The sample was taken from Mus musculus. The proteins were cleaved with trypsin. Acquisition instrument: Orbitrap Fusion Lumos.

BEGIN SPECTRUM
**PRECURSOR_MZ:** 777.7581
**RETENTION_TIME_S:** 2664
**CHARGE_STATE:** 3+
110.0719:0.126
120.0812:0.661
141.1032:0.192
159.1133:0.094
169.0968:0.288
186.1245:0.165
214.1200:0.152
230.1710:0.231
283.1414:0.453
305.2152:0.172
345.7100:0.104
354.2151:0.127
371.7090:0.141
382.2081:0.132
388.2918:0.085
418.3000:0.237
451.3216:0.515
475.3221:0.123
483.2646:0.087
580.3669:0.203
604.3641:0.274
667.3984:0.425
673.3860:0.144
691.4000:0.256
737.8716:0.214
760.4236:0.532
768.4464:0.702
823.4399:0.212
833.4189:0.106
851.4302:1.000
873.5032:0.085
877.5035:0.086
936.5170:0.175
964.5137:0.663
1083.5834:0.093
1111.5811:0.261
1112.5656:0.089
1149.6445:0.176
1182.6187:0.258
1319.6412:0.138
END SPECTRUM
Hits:
- [TMTpro]-LGESC[Carbamidomethyl]IFAPANVTSEK[TMTpro] (99%)
Modifications: a TMTpro tag on the N-terminus, carbamidomethylation on C5 and a TMTpro tag on K16
Calculated monoisotopic mass: 2330.2437 Da
Error: +3.7 ppm
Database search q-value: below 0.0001
Source protein: 3-hydroxyacyl-CoA dehydrogenase type-2 (Hsd17b10, O08756)
Protein positions: 54-69
Species: Mus musculus
Measured neutral mass: 2330.252 Da
Assigned peaks:
120.0812: Imm-F
141.1032: int. AP-CO
169.0968: int. AP
186.1245: int. NV-CO
214.1200: int. NV
283.1414: int. PAN
305.2152: intact tag
382.2081: int. PANV
418.3000: b1
451.3216: y1
475.3221: b2
580.3669: y2
604.3641: b3
667.3984: y3
673.3860: b4-H2O
691.4000: b4
768.4464: y4
833.4189: b5-H2O
851.4302: b5
936.5170: a6
964.5137: b6
1083.5834: a7
1111.5811: b7
1149.6445: y8
1182.6187: b8